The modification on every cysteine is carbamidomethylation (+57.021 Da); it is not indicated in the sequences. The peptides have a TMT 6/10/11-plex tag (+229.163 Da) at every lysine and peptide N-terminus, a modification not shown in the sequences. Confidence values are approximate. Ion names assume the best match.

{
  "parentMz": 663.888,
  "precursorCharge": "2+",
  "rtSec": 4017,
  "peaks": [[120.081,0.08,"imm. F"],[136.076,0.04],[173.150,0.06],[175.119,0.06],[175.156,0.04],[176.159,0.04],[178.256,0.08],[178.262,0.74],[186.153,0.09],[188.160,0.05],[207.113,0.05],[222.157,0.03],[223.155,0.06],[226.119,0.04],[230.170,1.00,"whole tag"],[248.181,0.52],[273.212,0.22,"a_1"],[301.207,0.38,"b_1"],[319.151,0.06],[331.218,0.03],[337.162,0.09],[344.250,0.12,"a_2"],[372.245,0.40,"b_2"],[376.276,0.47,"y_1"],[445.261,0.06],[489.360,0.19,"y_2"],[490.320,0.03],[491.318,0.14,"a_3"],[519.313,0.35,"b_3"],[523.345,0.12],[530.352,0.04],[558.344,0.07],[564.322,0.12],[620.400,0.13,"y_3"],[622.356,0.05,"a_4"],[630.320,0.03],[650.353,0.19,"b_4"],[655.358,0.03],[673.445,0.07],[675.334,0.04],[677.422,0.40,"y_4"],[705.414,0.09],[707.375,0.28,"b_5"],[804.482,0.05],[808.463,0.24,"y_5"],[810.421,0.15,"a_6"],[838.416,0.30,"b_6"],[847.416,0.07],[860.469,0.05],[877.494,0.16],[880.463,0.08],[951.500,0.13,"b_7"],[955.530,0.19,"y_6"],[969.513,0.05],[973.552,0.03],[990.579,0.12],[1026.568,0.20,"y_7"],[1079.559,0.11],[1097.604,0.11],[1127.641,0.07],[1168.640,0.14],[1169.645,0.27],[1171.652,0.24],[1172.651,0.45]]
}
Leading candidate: AAFMGMLK 99%
PTMs: only the fixed ones; Formula: C55[13C]8H105N11[15N]2O13S2; Monoisotopic mass: 1325.7605 Da; Share of listed intensity explained: 54%; Measured neutral mass: 1325.761 Da; Residues the ladder does not order: none

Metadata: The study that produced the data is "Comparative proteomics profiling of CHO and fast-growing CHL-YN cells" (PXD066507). The origin of the sample is Cricetulus griseus. Sample details: tmt channels: CHO-K1-IgG cells, CHL-YN-IgG cells, lung tissue (triplicates); fraction: 23. Protease for the digest: trypsin. Mass spectrometer: Orbitrap Fusion Lumos. Fragmentation method: HCD.